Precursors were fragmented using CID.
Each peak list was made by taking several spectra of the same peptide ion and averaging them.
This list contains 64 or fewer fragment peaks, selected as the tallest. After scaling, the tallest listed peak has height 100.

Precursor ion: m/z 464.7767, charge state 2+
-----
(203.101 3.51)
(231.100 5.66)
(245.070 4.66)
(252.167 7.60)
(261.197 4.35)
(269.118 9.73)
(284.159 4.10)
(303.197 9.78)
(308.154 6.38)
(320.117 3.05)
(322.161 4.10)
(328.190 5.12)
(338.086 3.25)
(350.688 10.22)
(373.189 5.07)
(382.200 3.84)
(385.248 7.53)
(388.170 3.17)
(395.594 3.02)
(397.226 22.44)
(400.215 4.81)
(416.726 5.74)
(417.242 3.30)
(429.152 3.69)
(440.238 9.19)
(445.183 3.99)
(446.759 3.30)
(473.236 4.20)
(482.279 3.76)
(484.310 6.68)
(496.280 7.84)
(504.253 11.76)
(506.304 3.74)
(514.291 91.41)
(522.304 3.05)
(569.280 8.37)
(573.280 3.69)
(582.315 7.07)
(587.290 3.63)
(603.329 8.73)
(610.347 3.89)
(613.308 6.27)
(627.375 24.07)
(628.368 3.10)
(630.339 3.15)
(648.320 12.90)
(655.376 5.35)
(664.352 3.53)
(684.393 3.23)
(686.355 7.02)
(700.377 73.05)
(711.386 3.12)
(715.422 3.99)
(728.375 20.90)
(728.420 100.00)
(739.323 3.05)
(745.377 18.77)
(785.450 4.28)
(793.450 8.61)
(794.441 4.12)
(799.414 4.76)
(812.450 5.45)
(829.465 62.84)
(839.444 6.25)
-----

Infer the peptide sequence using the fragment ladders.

For precursor m/z 464.7767 and charge 2+: neutral mass 927.539 Da.

y series, C-terminal end first, starting from the mass of water plus a proton (19.018):
y 303.197: +284.179 = a gap that could be K + R, or Q + R
y 417.242: +114.045 = N
y 514.291: +97.049 = P
y 627.375: +113.084 = L/I
y 728.420: +101.045 = T
y 829.465: +101.045 = T
Remaining mass between the last y ion and MH+: 99.08 = V

Reading, N- to C-terminus: VTTLPN[284.179] (unresolved stretches are given as masses). I and L are not distinguished.

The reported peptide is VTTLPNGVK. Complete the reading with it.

- GVK: calculated 284.185, observed 284.179
Peptide mass: 927.539 Da (calculated).

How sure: secure, 99%
Peak assignments:
203.101 int TT
269.118 int PNG
284.159 b3-H2O
303.197 y3
382.200 int LPNG
400.215 y4-NH3
417.242 y4
514.291 y5
610.347 y6-NH3
627.375 y6
628.368 y6 13C
711.386 y7-NH3
728.420 y7
812.450 y8-NH3
829.465 y8